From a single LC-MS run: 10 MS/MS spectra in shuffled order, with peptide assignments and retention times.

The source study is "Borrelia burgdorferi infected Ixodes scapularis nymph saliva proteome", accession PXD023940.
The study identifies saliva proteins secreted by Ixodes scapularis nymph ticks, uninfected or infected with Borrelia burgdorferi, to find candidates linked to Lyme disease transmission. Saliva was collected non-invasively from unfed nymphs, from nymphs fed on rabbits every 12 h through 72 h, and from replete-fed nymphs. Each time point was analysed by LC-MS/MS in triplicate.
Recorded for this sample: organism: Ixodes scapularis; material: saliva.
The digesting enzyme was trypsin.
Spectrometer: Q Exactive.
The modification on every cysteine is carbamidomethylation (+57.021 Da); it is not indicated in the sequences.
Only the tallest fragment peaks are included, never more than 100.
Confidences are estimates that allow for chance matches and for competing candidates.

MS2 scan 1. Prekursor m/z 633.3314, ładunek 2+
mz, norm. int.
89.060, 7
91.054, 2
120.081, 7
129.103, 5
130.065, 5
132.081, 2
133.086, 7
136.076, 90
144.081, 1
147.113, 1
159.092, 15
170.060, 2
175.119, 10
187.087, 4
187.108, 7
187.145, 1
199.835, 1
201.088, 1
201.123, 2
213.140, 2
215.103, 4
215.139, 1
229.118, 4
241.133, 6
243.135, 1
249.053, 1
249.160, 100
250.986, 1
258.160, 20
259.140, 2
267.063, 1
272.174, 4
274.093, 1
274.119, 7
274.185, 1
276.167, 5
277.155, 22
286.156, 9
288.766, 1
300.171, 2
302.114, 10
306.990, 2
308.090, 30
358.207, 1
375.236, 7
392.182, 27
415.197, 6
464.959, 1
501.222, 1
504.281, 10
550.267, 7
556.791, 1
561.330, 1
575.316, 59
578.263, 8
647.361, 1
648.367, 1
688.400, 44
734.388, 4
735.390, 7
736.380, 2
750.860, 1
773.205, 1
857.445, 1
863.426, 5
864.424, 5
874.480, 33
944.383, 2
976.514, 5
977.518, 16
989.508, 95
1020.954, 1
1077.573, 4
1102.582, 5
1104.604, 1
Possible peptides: {"YIDWIAEVTR": "confident"}
Fragment assignments:
136.076 Y immonium
159.092 W immonium
175.119 y1+
201.088 internal AE
201.123 internal VT
229.118 internal ID
249.160 a2+
272.174 internal WI-CO
274.119 internal DW-CO
276.167 y2+
277.155 b2+
300.171 internal WI
302.114 internal DW
358.207 y3-NH3+
375.236 y3+
392.182 b3+
415.197 internal IDW
504.281 y4+
550.267 a4+
575.316 y5+
578.263 b4+
688.400 y6+
857.445 y7-NH3+
874.480 y7+
989.508 y8+
1102.582 y9+
RT: 94.5 min

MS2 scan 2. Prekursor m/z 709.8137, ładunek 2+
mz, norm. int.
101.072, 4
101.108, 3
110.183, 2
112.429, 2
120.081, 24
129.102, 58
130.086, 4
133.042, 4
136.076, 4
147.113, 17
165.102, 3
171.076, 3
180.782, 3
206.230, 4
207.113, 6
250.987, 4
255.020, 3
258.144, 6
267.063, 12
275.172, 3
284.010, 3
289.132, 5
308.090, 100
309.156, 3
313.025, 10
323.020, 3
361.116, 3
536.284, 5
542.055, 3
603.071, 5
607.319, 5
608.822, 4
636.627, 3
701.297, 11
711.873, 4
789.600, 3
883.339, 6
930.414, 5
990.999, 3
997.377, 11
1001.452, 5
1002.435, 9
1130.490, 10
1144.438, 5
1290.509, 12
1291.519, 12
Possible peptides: {"KCEACYANFQK": "confident"}
Fragment assignments:
101.072 Q immonium
101.108 a1+
120.081 F immonium
129.102 y1-H2O+
130.086 y1-NH3+
133.042 C(cam) immonium
136.076 Y immonium
147.113 y1+
258.144 y2-NH3+
275.172 y2+
289.132 b2+
361.116 internal CEA
536.284 y4+
607.319 y5+
701.297 prec-NH3++
883.339 b7+
930.414 y7+
997.377 b8+
1001.452 y8+
1130.490 y9+
1144.438 b9+
1290.509 y10+
1291.519 y10+ isotope
RT: 43.1 min

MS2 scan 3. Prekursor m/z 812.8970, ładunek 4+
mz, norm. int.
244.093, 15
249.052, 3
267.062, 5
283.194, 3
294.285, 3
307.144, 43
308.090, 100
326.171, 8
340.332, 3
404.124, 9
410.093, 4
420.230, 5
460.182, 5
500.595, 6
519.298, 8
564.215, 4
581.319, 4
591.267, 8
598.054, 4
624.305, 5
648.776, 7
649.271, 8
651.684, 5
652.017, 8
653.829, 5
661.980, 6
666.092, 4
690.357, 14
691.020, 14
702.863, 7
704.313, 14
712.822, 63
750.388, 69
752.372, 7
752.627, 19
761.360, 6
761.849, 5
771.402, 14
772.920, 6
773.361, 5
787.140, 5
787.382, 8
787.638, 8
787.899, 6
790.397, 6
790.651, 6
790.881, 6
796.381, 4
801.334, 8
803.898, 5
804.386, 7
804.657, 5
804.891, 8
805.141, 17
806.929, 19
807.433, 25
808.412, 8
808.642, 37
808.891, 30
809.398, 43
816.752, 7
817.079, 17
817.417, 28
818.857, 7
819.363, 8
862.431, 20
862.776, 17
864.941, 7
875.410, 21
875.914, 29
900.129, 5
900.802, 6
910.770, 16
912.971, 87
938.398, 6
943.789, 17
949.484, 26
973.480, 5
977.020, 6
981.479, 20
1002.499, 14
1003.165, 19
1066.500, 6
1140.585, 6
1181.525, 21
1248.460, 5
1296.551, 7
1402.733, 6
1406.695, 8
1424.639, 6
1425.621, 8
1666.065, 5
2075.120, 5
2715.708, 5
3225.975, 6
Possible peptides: {"NECFLHHKDDKPDLPPFARPEADVLCK": "confident"}
Fragment assignments:
244.093 b2+
307.144 y2+
326.171 internal PDL
404.124 b3+
420.230 y3+
500.595 y13+++
519.298 y4+
591.267 b9++
648.776 b10++
651.684 y17+++
652.017 y17+++ isotope
704.313 b11-NH3++
712.822 b11++
750.388 y13++
761.360 b12++
801.334 b6+
806.929 y14++
807.433 y14++ isotope
808.642 prec-NH3++++
808.891 prec-NH3++++ isotope
816.752 y21+++
817.079 y21+++ isotope
817.417 y21+++ 2nd isotope
818.857 b13++
819.363 b13++ isotope
862.431 y22+++
875.410 b14++
875.914 b14++ isotope
900.129 y23+++
910.770 b23+++
912.971 y16++
938.398 b7+
943.789 b24+++
977.020 y17++
981.479 b25+++
1002.499 y25+++
1066.500 b8+
1140.585 y10-H2O+
1181.525 b9+
1296.551 b10+
1402.733 y12+
1424.639 b11+
RT: 68.5 min

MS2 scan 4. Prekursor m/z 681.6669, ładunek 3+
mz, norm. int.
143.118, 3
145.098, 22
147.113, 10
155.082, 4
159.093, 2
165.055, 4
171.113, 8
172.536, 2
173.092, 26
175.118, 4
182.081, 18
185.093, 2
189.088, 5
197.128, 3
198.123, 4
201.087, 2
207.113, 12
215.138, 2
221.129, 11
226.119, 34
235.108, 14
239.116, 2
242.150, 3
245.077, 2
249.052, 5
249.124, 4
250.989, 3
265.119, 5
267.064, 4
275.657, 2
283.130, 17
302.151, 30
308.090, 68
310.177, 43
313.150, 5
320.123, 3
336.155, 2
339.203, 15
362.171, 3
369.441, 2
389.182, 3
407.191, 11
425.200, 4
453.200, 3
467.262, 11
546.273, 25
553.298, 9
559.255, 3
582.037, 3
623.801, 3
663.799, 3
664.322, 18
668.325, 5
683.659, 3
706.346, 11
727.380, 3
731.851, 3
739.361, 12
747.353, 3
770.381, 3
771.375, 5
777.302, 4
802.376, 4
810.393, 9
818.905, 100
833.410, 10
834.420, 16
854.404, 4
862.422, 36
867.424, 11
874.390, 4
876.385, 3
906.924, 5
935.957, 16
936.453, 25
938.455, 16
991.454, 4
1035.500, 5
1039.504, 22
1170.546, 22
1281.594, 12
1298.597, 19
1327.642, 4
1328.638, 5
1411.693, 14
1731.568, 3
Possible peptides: {"ATFSPQIQMTAQADKDYK": "confident"}
Fragment assignments:
145.098 a2+
147.113 y1+
155.082 b2-H2O+
173.092 b2+
185.093 internal SP
198.123 internal PQ-CO
207.113 internal FS-CO
221.129 internal TF-CO
226.119 internal PQ
235.108 internal FS
242.150 internal QI
249.124 internal TF
302.151 b3-H2O+
310.177 y2+
313.150 internal SPQ
336.155 internal TFS
339.203 internal PQI
389.182 b4-H2O+
407.191 b4+
425.200 y3+
467.262 internal PQIQ
553.298 y4+
668.325 y5+
706.346 y12++
727.380 b7-H2O+
739.361 y6+
770.381 y13++
810.393 y14-NH3++
818.905 y14++
862.422 y15++
867.424 y7+
935.957 y16++
936.453 y16++ isotope
938.455 y8+
1039.504 y9+
1170.546 y10+
1281.594 y11-NH3+
1298.597 y11+
1411.693 y12+
RT: 63.5 min

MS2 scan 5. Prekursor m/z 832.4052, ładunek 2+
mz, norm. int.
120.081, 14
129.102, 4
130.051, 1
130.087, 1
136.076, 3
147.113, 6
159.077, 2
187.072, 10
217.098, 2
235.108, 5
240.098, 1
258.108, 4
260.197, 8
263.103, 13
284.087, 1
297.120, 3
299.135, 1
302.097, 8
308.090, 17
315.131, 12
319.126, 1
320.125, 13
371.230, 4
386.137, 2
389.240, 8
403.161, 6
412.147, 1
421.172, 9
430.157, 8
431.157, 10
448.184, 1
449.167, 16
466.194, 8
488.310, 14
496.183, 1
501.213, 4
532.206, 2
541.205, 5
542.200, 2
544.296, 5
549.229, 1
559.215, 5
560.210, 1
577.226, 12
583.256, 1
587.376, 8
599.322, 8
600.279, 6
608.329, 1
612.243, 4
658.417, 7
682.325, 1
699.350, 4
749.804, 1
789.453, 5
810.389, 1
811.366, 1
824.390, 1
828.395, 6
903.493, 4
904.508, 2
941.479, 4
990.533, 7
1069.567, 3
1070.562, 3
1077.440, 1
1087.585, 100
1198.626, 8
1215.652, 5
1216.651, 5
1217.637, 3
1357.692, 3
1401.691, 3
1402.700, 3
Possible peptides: {"FDGEQPSNMAVVELK": "confident"}
Fragment assignments:
120.081 F immonium
129.102 y1-H2O+
130.087 y1-NH3+
147.113 y1+
159.077 internal GE-CO
187.072 internal GE
235.108 a2+
240.098 internal EQ-H2O
258.108 internal EQ
260.197 y2+
263.103 b2+
284.087 internal DGE-H2O
297.120 internal GEQ-H2O
299.135 internal PSN
302.097 internal DGE
315.131 internal GEQ
320.125 b3+
371.230 y3-H2O+
389.240 y3+
421.172 a4+
430.157 internal DGEQ
431.157 b4-H2O+
449.167 b4+
488.310 y4+
501.213 internal PSNMA
544.296 y10++
549.229 a5+
559.215 b5-H2O+
577.226 b5+
587.376 y5+
599.322 y11-H2O++
600.279 internal PSNMAV
608.329 y11++
658.417 y6+
789.453 y7+
903.493 y8+
990.533 y9+
1069.567 y10-H2O+
1070.562 y10-NH3+
1077.440 b10+
1087.585 y10+
1198.626 y11-NH3+
1215.652 y11+
1216.651 y11+ isotope
RT: 72.0 min

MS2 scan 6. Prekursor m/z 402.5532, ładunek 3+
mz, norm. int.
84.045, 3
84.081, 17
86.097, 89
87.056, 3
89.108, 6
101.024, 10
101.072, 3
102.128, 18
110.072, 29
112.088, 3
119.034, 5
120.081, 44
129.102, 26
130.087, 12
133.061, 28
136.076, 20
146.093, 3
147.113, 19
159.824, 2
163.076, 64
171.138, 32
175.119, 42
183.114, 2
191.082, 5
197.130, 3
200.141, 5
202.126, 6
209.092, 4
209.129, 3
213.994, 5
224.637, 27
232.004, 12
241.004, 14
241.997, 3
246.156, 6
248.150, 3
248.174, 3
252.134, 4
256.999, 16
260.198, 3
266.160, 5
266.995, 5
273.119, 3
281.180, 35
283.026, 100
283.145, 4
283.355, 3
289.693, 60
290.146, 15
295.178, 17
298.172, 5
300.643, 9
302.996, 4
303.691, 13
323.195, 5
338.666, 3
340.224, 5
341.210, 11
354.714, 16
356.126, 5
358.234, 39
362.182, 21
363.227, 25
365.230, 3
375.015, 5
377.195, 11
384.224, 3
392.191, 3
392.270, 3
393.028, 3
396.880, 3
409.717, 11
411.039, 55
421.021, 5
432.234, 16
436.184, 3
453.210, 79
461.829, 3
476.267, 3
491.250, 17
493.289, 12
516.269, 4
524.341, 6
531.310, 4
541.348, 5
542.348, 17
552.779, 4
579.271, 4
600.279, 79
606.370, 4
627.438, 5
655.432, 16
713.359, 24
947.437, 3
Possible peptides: {"HKVQLFYDR": "confident"}
Fragment assignments:
84.045 Q-NH3 immonium
84.081 K-NH3 immonium
86.097 L/I immonium
101.072 Q immonium
110.072 H immonium
112.088 R-NH3 immonium
120.081 F immonium
136.076 Y immonium
175.119 y1+
248.150 b2-H2O+
266.160 b2+
273.119 y2-NH3+
290.146 y2+
295.178 b5-NH3++
300.643 y4++
303.691 b5++
365.230 b3+
396.880 prec-NH3+++
436.184 y3-NH3+
453.210 y3+
476.267 b4-NH3+
493.289 b4+
516.269 b8++
600.279 y4+
606.370 b5+
713.359 y5+
RT: 51.1 min

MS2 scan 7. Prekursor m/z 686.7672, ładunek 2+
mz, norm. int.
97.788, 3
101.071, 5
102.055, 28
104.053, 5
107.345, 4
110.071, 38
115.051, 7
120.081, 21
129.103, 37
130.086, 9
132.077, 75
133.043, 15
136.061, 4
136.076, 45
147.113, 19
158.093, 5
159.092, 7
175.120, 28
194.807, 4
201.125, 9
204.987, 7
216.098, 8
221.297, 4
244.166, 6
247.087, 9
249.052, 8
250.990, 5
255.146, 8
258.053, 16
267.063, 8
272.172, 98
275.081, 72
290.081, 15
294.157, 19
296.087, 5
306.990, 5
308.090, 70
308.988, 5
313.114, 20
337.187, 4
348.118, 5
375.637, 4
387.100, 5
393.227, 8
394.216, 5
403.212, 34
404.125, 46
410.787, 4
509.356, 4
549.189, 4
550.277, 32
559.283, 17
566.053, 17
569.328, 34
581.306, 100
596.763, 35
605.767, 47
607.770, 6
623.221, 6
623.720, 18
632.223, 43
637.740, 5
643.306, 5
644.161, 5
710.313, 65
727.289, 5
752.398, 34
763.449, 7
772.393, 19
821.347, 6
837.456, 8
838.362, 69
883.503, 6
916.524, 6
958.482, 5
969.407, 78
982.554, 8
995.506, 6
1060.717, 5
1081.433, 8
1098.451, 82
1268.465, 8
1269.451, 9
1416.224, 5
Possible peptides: {"NCEMQCFMPR": "confident"}
Fragment assignments:
101.071 Q immonium
102.055 E immonium
104.053 M immonium
120.081 F immonium
133.043 C(cam) immonium
158.093 y1-NH3+
175.120 y1+
247.087 a2+
255.146 y2-NH3+
258.053 b2-NH3+
272.172 y2+
275.081 b2+
290.081 internal CE
387.100 b3-NH3+
403.212 y3+
404.125 b3+
550.277 y4+
710.313 y5+
821.347 y6-NH3+
838.362 y6+
969.407 y7+
1081.433 y8-NH3+
1098.451 y8+
RT: 68.9 min

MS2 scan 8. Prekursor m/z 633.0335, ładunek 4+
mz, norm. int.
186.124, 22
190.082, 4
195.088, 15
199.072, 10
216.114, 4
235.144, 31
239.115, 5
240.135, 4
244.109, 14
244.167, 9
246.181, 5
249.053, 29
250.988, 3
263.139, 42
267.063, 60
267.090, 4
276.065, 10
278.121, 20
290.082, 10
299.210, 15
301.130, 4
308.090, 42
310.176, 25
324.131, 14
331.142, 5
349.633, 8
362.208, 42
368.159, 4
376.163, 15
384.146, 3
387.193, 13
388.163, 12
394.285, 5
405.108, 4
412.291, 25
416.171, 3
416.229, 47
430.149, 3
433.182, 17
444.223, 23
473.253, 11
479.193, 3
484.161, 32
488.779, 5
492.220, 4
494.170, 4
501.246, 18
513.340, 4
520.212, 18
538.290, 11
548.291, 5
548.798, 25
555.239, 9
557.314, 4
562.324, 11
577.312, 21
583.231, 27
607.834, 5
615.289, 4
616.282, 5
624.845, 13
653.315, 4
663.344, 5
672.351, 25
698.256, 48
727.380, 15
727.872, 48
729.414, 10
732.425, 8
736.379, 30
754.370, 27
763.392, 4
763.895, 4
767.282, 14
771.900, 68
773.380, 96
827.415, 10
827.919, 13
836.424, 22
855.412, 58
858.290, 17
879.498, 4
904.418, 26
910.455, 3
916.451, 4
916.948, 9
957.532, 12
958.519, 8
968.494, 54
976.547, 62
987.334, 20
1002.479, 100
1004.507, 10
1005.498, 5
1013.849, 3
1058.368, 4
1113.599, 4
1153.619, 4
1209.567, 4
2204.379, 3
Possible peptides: {"GHECVDCEAQETHPFVATSQVK": "confident"}
Fragment assignments:
195.088 b2+
246.181 y2+
324.131 b3+
349.633 b6++
368.159 internal ETH
405.108 internal DCE
484.161 b4+
488.779 y9++
494.170 b8++
548.798 y10-NH3++
555.239 a5+
557.314 y10++
562.324 y5+
583.231 b5+
607.834 y11++
663.344 y12-H2O++
672.351 y12++
698.256 b6+
727.380 y13-H2O++
727.872 y13-NH3++
732.425 y7+
736.379 y13++
763.392 y14-NH3++
763.895 y14-NH3++ isotope
771.900 y14++
827.415 y15-H2O++
827.919 y15-NH3++
836.424 y15++
858.290 b7+
879.498 y8+
916.451 y16++
916.948 y16++ isotope
976.547 y9+
987.334 b8+
1058.368 b9+
1113.599 y10+
Likely also present: LGKLTTDVEYK, 2+, precursor 633.85. Ions: b3+ 299.210, y2+ 310.176, b4+ 412.291, b5+ 513.340, y4+ 538.290, y5+ 653.315, b7+ 729.414, y7+ 855.412, b9+ 957.532, y8+ 968.494, y10+ 1153.619
RT: 51.4 min

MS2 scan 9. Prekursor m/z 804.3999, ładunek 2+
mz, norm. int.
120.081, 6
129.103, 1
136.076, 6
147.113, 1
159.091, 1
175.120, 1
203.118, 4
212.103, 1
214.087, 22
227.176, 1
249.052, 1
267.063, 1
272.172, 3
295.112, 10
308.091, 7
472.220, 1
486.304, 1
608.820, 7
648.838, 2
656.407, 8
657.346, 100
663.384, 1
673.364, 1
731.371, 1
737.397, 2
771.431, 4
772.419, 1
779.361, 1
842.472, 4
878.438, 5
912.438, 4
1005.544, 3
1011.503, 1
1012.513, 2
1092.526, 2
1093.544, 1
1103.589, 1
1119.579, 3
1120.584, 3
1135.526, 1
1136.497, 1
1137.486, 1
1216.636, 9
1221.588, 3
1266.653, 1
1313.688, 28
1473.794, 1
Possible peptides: {"FM[Oxidation]PPNYADGLTLPR": "confident"}
Fragment assignments:
120.081 F immonium
136.076 Y immonium
175.120 y1+
212.103 internal PN
272.172 y2+
295.112 b2+
472.220 internal PPNY
486.304 y4+
608.820 y11++
648.838 y12-NH3++
656.407 y6+
657.346 y12++
771.431 y7+
842.472 y8+
1005.544 y9+
1119.579 y10+
1120.584 y10+ isotope
1216.636 y11+
1313.688 y12+
RT: 80.8 min

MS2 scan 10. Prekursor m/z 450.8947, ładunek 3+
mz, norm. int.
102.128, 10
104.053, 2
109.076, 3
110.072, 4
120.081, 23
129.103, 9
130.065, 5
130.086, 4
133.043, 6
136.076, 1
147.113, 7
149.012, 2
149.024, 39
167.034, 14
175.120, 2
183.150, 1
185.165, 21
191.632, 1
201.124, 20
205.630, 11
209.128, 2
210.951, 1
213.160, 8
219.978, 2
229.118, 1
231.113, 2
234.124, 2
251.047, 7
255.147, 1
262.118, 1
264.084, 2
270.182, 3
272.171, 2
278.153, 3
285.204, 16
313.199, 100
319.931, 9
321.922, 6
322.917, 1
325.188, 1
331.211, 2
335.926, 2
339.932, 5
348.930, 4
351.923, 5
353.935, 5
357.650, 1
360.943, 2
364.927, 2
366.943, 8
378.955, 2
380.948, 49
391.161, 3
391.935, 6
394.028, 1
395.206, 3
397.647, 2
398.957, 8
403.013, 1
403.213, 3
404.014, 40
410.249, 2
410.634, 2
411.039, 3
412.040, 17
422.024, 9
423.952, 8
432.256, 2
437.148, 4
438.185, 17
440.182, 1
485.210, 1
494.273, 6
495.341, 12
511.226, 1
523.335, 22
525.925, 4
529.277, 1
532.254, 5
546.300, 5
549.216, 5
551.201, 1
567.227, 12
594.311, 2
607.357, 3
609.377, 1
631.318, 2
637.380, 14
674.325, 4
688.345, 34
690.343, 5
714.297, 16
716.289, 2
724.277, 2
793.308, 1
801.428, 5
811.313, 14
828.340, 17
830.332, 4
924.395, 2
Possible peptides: {"RGVPLNFECMK": "confident"}
Fragment assignments:
104.053 M immonium
120.081 F immonium
129.103 y1-H2O+
130.086 y1-NH3+
133.043 C(cam) immonium
147.113 y1+
205.630 b4++
278.153 y2+
285.204 a3+
313.199 b3+
325.188 internal PLN
357.650 y5++
391.161 internal NFE
410.249 b4+
437.148 internal FEC
438.185 y3+
495.341 a5+
511.226 y8-NH3++
523.335 b5+
549.216 y4-H2O+
567.227 y4+
637.380 b6+
714.297 y5+
811.313 y6-NH3+
828.340 y6+
924.395 y7-NH3+
RT: 65.3 min